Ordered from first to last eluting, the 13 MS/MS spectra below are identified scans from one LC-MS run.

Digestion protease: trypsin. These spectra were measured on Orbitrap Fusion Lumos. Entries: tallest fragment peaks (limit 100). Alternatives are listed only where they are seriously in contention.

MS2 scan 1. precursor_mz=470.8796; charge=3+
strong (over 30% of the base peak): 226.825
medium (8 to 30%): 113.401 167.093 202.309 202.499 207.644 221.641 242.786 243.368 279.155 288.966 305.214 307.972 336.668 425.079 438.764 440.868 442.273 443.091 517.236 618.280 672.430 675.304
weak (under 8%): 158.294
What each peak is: b3^2+ 336.668, b1^2+ 221.641, y7-CH4SO 675.304, b1 442.273, y5-CH4SO 517.236, b2^2+ 279.155, y6-CH4SO 618.280, whole tag 305.214
Interpretation: [TMTpro]-HDDGTGDM[Oxidation]SR
Confidence: 0.85
Runners-up: -
Explained intensity: 34%
Backbone bonds with an ion: 3 of 9

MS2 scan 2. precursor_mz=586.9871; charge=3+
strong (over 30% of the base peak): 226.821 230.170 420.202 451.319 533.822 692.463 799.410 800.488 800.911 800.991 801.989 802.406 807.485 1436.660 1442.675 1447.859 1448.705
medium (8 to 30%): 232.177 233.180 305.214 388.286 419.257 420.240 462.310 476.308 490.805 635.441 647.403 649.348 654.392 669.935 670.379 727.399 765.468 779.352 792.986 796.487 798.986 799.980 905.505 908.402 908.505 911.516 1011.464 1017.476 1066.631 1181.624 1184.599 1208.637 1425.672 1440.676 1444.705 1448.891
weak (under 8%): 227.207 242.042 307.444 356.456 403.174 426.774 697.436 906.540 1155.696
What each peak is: y3 420.202, whole tag 305.214, b6^2+ 670.379, b7^2+ 727.399, b3^2+ 490.805, y6 779.352, y7 908.402, b1 419.257, y3-NH3 403.174
Interpretation: [TMTpro]-NK[TMTpro]ELMDNMR
Confidence: 0.90
Runners-up: -
Explained intensity: 14%
Backbone bonds with an ion: 5 of 8

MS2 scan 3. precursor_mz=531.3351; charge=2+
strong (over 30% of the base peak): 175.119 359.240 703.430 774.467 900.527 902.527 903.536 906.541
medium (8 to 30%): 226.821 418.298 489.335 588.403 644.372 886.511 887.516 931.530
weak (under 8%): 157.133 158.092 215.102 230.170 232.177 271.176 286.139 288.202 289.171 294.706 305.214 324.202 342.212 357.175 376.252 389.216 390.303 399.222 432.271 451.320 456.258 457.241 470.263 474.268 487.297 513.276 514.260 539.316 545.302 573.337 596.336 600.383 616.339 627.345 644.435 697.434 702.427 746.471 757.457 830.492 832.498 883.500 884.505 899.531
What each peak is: y3 359.240, b4 703.430, y1 175.119, b5 774.467, b2 489.335, b1 418.298, y6 644.372, b3 588.403, y2-NH3 271.176, whole tag 305.214, a1 390.303, int. AVDA 357.175, int. AVD 286.139, y4-NH3 457.241, y1-NH3 158.092, y4 474.268, y3-NH3 342.212, y2 288.202, y5 573.337, a5 746.471, int. VDAI 399.222, y6-NH3 627.345, int. VD 215.102, y4-H2O 456.258
Interpretation: [TMTpro]-IAVDAIR
Confidence: 0.99
Runners-up: -
Explained intensity: 47%
Backbone bonds with an ion: 6 of 6
Another precursor seems to contribute: [TMTpro]-AYGSTNPINVVR, 3+, precursor 532.30. Ions: y4 487.297, b2 539.316, b3 596.336, y5 600.383, y6 697.434

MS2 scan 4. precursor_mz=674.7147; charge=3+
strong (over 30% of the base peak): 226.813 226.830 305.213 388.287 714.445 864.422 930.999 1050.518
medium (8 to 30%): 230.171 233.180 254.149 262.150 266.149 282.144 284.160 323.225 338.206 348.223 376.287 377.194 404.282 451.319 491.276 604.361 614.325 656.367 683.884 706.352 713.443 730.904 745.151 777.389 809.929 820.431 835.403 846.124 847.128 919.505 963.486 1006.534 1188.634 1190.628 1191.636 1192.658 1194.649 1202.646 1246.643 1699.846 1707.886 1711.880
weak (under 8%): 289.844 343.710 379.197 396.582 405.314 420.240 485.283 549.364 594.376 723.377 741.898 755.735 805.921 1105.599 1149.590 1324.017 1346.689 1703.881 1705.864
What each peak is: whole tag 305.213, y11^2+ 809.929, b1 404.282, b3 656.367, y9^2+ 683.884, y3 377.194, a1 376.287, y7 835.403, y6 706.352, b5^2+ 594.376
Interpretation: [TMTpro]-VHDVK[TMTpro]ETVEAMR
Confidence: 0.90
Runners-up: -
Explained intensity: 14%
Backbone bonds with an ion: 5 of 11

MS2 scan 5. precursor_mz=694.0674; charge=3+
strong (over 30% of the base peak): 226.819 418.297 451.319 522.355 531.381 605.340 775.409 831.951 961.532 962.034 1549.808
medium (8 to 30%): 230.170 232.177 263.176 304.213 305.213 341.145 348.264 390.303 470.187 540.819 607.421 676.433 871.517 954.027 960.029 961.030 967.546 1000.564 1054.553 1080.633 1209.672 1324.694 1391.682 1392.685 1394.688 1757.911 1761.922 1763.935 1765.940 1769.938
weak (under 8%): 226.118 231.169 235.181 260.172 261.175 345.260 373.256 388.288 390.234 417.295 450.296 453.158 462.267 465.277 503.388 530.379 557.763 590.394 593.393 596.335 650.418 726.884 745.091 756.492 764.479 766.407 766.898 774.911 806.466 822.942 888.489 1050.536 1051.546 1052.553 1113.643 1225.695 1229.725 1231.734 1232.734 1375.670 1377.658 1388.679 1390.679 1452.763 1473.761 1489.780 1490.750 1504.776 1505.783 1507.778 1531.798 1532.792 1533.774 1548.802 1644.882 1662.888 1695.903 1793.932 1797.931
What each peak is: b2 531.381, y11^2+ 775.409, b1 418.297, y11 1549.808, y12^2+ 831.951, y8^2+ 605.340, a1 390.303, whole tag 305.213, b5 871.517, y6 967.546, y7^2+ 540.819, int. PQD 341.145, y8 1209.672, y2^2+ 304.213, y7 1080.633, y2 607.421, y9 1324.694, int. PQDE 470.187, b6 1000.564, b4 756.492, y11-NH3 1532.792, y12 1662.888, y11-H2O^2+ 766.407, a2 503.388, y10^2+ 726.884, y11-H2O 1531.798, y10 1452.763, int. PQ 226.118, y8-H2O^2+ 596.335, y12-H2O^2+ 822.942, y4-NH3 806.466, y2-NH3 590.394, b7 1113.643, y11-NH3^2+ 766.898, b11 1473.761, y12-H2O 1644.882
Interpretation: [TMTpro]-IIPQDELGSSEK[TMTpro]R
Confidence: 0.99
Runners-up: -
Explained intensity: 48%
Backbone bonds with an ion: 8 of 12

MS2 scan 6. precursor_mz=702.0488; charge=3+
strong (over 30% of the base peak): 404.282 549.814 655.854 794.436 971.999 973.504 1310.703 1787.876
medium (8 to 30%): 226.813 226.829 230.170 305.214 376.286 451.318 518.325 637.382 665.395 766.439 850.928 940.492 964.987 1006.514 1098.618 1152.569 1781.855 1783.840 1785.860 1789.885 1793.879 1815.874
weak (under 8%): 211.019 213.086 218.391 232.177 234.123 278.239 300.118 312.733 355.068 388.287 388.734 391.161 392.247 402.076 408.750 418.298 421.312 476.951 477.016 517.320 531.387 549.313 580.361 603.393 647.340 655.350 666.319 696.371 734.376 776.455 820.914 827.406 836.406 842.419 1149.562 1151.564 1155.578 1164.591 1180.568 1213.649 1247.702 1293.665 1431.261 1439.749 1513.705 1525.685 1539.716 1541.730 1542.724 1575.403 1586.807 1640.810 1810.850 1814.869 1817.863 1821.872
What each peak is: y7^2+ 549.814, b4 794.436, y9^2+ 655.854, y9 1310.703, b1 404.282, y3 637.382, b6 1006.514, y1 451.318, b2 518.325, y12^2+ 850.928, whole tag 305.214, b3 665.395, a1 376.286, y7 1098.618, a4 766.439, b10^2+ 734.376, y2 580.361, y10 1439.749, y4-NH3 776.455, prec-NH3^3+ 696.371, b12^2+ 827.406, y11 1586.807, int. PD 213.086, y4-NH3^2+ 388.734, y9-NH3^2+ 647.340, b8 1164.591, y12-NH3^2+ 842.419, y8 1213.649, int. PDS 300.118, int. NFE 391.161
Interpretation: [TMTpro]-VNFEPDSAFRGEK[TMTpro]
Confidence: 0.99
Runners-up: -
Explained intensity: 47%
Backbone bonds with an ion: 10 of 12

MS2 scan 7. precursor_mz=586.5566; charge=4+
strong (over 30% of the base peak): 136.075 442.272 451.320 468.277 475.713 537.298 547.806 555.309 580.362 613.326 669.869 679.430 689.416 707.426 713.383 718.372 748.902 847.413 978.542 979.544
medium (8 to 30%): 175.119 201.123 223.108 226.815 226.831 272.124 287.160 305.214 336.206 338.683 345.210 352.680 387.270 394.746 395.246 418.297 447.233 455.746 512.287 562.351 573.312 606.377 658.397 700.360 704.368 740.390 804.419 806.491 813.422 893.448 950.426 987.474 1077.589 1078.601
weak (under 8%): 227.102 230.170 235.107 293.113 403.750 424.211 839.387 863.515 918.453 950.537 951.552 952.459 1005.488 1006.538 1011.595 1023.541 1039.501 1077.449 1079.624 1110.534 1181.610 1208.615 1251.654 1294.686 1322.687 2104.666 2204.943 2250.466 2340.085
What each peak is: y10^2+ 613.326, b2 555.309, y13^2+ 748.902, y12^2+ 713.383, b3 718.372, immonium Y 136.075, y9^2+ 547.806, y11^2+ 669.869, b4 847.413, b1 468.277, b2-H2O 537.298, y3 387.270, y1 175.119, y14^2+ 813.422, y14-H2O^2+ 804.419, b3-H2O 700.360, y8^2+ 512.287, y5 658.397, y13-NH3^2+ 740.390, whole tag 305.214, b6-H2O 987.474, y7-NH3^2+ 447.233, y7^2+ 455.746, int. SL 201.123, b5 918.453, int. YE 293.113, b6 1005.488, y8-NH3 1006.538, y10-NH3 1208.615
Interpretation: [TMTpro]-YSYEASLMALHDRDVIR
Confidence: 0.99
Runners-up: -
Explained intensity: 51%
Backbone bonds with an ion: 13 of 16
Another precursor seems to contribute: [TMTpro]-LSTTVGDVVEK[TMTpro], 3+, precursor 586.02. Ions: y1 451.320, y2 580.362, b3 606.377, y3 679.430, b4 707.426, b5 806.491, b6 863.515, b7 978.542

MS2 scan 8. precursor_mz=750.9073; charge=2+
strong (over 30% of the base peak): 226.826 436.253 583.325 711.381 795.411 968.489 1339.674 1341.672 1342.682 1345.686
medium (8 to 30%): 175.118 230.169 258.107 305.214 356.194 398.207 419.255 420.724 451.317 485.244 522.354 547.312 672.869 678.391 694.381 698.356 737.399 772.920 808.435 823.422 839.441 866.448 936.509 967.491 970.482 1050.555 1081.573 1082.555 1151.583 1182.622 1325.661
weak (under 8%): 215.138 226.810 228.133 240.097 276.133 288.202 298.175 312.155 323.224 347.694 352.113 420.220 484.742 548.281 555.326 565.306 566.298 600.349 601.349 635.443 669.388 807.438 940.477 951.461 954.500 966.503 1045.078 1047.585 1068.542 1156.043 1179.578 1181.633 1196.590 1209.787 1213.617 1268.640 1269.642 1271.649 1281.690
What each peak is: b4 823.422, y5 678.391, y1 175.118, b6 1050.555, y8 1082.555, whole tag 305.214, b2 547.312, b1 419.255, b5 936.509, b3 694.381, y4-NH3 548.281, b7 1213.617, y2 288.202, y7 954.500, b7-NH3 1196.590, y6 807.438, y4 565.306
Interpretation: [TMTpro]-NQFELNYLR
Confidence: 0.90
Runners-up: -
Explained intensity: 16%
Backbone bonds with an ion: 8 of 8

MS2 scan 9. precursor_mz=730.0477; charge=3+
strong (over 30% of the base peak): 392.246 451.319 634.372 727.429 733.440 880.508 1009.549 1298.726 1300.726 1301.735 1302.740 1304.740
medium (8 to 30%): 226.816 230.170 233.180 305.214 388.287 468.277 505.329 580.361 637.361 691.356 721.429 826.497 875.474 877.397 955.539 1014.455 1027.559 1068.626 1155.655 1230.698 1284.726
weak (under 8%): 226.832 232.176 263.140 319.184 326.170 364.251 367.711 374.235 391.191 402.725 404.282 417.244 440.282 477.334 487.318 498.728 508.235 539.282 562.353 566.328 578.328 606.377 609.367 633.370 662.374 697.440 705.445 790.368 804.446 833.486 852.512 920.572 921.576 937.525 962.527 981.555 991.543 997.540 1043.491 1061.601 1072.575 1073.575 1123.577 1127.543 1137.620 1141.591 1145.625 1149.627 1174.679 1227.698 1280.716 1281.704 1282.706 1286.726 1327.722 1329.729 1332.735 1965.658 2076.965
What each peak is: whole tag 305.214, b3 637.361, y8 877.397, y9 1014.455, b6 962.527, y3 391.191, y7 790.368, y10 1127.543, b8 1174.679, b5 833.486, b7 1061.601, a3 609.367, y9-H2O^2+ 498.728, b2 566.328
Interpretation: [TMTpro]-FNAPVEVLHSGLNDSER
Confidence: 0.90
Runners-up: -
Explained intensity: 7%
Backbone bonds with an ion: 9 of 16
Another precursor seems to contribute: [TMTpro]-SLEVFEK[TMTpro], 2+, precursor 730.44. Ions: y1 451.319, b2 505.329, y2 580.361, b3 634.372, y3 727.429, b4 733.440, y4 826.497, b5 880.508, y5 955.539, b6 1009.549, y6 1068.626

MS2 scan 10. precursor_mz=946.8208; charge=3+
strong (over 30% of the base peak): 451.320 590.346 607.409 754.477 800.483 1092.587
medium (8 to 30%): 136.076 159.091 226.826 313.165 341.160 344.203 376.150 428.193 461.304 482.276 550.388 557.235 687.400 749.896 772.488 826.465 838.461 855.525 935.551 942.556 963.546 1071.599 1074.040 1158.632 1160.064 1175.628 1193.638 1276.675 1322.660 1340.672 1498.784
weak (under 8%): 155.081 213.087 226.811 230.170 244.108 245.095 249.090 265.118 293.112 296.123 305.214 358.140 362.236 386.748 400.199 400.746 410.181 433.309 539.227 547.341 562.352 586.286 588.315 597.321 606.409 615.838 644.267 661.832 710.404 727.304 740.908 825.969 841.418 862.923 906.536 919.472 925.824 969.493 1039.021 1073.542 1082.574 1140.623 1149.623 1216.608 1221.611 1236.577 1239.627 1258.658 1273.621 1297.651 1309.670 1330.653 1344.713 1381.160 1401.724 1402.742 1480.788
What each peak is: b5 800.483, b3 590.346, y3 607.409, y1 451.320, y4 754.477, b7 1092.587, b6 963.546, y6 942.556, b9 1340.672, y8 1158.632, immonium W 159.091, b8 1193.638, immonium Y 136.076, y2 550.388, y5 855.525, int. PGW 341.160, y11^2+ 749.896, y11 1498.784, b2 461.304, a5 772.488, y7 1071.599, b9-H2O 1322.660, b4 687.400, int. PGWS 428.193, int. PGWSE 557.235, b9-CH4SO 1276.675, a6 935.551, b8-H2O 1175.628, int. YE 293.112, b1 362.236, whole tag 305.214, a2 433.309, a3 562.352, int. PG 155.081, y9 1344.713, int. TM[Oxidation] 249.090, int. GW 244.108, y8-H2O 1140.623, int. YE-CO 265.118, int. M[Oxidation]P 245.095, int. PGWSES 644.267, y10 1401.724
Interpretation: [TMTpro]-GVEPIYETM[Oxidation]PGWSESTFGVK[TMTpro]
Confidence: 0.99
Runners-up: -
Explained intensity: 72%
Backbone bonds with an ion: 19 of 19

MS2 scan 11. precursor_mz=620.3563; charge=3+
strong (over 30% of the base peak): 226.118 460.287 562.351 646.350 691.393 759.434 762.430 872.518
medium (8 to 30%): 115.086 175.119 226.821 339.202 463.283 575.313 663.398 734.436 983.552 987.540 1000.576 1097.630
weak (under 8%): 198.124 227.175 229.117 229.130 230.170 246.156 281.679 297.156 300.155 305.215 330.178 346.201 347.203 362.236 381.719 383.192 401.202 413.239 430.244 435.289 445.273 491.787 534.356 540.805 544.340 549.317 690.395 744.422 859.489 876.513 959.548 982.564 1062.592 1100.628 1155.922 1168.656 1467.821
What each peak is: b5 762.430, b4 691.393, y7 759.434, y6 646.350, int. PQ 226.118, y8 872.518, y4 460.287, b3 562.351, b2 463.283, y5 575.313, y10 1097.630, int. PQL 339.202, y9 1000.576, b7 987.540, y9-NH3 983.552, a5 734.436, y1 175.119, a4 663.398, int. PQ-CO 198.124, a3 534.356, y3 347.203, int. VEA 300.155, y10^2+ 549.317, y10-NH3^2+ 540.805, b1 362.236, y3-NH3 330.178, b2-H2O 445.273, b5-H2O 744.422, int. APQ 297.156, y2 246.156, a7 959.548, y9-H2O^2+ 491.787, b3-H2O 544.340, a2 435.289, int. TVEA 401.202, int. LLAD 413.239, whole tag 305.215, int. VE 229.117, y2-NH3 229.130, b6 859.489, int. LL 227.175, y11 1168.656, y9-H2O 982.564, b8 1100.628
Interpretation: [TMTpro]-GTVEAPQLLADITAR
Confidence: 0.99
Runners-up: -
Explained intensity: 92%
Backbone bonds with an ion: 14 of 14

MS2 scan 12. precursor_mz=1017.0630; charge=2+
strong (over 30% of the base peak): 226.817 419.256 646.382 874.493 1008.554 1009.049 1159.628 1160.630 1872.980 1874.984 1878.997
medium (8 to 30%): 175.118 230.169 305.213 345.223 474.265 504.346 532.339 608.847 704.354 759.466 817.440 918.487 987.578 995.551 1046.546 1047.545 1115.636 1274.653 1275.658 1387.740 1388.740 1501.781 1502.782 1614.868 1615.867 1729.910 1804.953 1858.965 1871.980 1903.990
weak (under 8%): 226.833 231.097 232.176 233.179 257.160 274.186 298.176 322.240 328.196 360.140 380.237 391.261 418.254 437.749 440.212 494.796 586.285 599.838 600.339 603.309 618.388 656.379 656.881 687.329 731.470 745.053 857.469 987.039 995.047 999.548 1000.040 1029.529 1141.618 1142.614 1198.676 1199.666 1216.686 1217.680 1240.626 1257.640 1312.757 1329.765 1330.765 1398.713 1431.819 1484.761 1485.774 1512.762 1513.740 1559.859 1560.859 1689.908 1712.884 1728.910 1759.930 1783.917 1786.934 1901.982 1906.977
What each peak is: y10 isotope 1160.630, y10 1159.628, prec-NH3^2+ isotope 1009.049, b1 419.256, b5 874.493, b3 646.382, prec-NH3^2+ 1008.554, y11 isotope 1275.658, y3 345.223, y4 474.265, b2 532.339, y1 175.118, y11 1274.653, b6 987.578, b4 759.466, y12 isotope 1388.740, y8 918.487, b7 1115.636, a2 504.346, y7 817.440, y13 1501.781, y6 704.354, y9 isotope 1047.545, y9 1046.546, y12 1387.740, whole tag 305.213, y14 1614.868, b8 isotope 1217.680, a1 391.261, a4 731.470, b8 1216.686, b5-NH3 857.469, y5 603.309, y13-NH3 isotope 1485.774, a3 618.388, y10-H2O isotope 1142.614, y10-H2O 1141.618, b8-NH3 1199.666, b11 isotope 1560.859, b8-H2O 1198.676, y2 274.186, y13-NH3 1484.761, y5-NH3 586.285, b9 1329.765, y2-NH3 257.160, y6-NH3 687.329, int. TE 231.097, y3-NH3 328.196, b11 1559.859, b13 1759.930, int. TEE 360.140
Interpretation: [TMTpro]-NLNLDLQTLTEEAVR
Confidence: 0.99
Runners-up: -
Explained intensity: 58%
Backbone bonds with an ion: 14 of 14

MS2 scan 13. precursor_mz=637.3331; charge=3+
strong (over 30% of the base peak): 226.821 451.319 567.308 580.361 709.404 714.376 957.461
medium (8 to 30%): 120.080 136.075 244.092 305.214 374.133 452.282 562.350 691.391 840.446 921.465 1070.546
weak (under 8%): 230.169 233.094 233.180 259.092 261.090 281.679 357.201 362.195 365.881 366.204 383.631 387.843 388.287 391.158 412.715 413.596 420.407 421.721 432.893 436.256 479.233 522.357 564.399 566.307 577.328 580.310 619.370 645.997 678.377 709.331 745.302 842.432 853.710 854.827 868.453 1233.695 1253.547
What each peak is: b5 957.461, b2 567.308, y1 451.319, y2 580.361, b3 714.376, y3 709.404, y4 840.446, immonium F 120.080, b6 1070.546, b1 452.282, int. QD 244.092, whole tag 305.214, y2-H2O 562.350, y3-H2O 691.391, y2-H2O^2+ 281.679, b4 842.432, int. ME 261.090, int. ME-CO 233.094, int. EE 259.092, int. DFQ 391.158
Interpretation: [TMTpro]-FDFQDLMEEK[TMTpro]
Confidence: 0.99
Runners-up: -
Explained intensity: 69%
Backbone bonds with an ion: 9 of 9